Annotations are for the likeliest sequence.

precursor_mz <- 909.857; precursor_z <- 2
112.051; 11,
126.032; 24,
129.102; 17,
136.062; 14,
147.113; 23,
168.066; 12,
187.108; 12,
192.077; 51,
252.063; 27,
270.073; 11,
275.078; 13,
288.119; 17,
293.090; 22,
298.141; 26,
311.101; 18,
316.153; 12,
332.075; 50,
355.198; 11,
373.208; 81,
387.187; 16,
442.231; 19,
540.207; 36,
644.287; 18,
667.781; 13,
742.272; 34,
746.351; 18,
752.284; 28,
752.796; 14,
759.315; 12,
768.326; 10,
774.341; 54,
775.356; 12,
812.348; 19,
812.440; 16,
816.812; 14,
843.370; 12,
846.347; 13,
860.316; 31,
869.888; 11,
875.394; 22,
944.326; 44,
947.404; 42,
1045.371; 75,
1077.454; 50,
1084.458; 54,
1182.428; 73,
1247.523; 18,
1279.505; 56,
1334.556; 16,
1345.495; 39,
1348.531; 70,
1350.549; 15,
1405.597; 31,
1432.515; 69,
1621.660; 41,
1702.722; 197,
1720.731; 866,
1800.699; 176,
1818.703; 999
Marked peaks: 147.113 [y1]; 373.208 [y3]; 540.207 [y4]; 742.272 [y6]; 944.326 [y8]; 1045.371 [y9]; 1182.428 [y10]; 1345.495 [y11]; 1432.515 [y12]; 752.284 [y13++]; 816.812 [y14++]; 860.316 [y15++]; 187.108 [b2]; 316.153 [b3]; 387.187 [b4]; 774.341 [b7]; 875.394 [b8]; 1077.454 [b10]; 1279.505 [b12]; 129.102 [y1-H2O]; 355.198 [y3-H2O]; 442.231 [y4-H3PO4]; 644.287 [y6-H3PO4]; 759.315 [y7-H3PO4]; 846.347 [y8-H3PO4]; 947.404 [y9-H3PO4]; 1084.458 [y10-H3PO4]; 1247.523 [y11-H3PO4]; 1334.556 [y12-H3PO4]; 667.781 [y12-H3PO4++]; 1405.597 [y13-H3PO4]; 1621.660 [y15-H3PO4]; 298.141 [b3-H2O]; 1348.531 [b13-H3PO4]; 746.351 [a7]; 1818.703 [parent]; 288.119 [int(SEA)]; 752.796 [y13++ isotope]; 775.356 [b7 isotope]
Sequence: VSEASYHTSDSDS(+79.97)PEK
Assignment confidence: firm
Mods: phosphorylation on S13; Chemical formula: C71H108N19O35P; Explained intensity: 59%; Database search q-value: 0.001; Source protein: START domain-containing protein (A0A913YAM3); Position in protein: 254-269; Protein's organism: Exaiptasia diaphana; Residues whose order the peaks leave open: S9-D10, S11-D12, P14-E15

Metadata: Sample origin: Exaiptasia diaphana. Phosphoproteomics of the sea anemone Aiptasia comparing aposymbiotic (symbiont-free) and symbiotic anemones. Experimental condition: material: whole anemones; extract: TiO2 phosphopeptide enrichment after high pH fractionation. The proteins had been digested by trypsin. Fragment peaks have been charge-reduced to 1+ wherever their charge could be determined.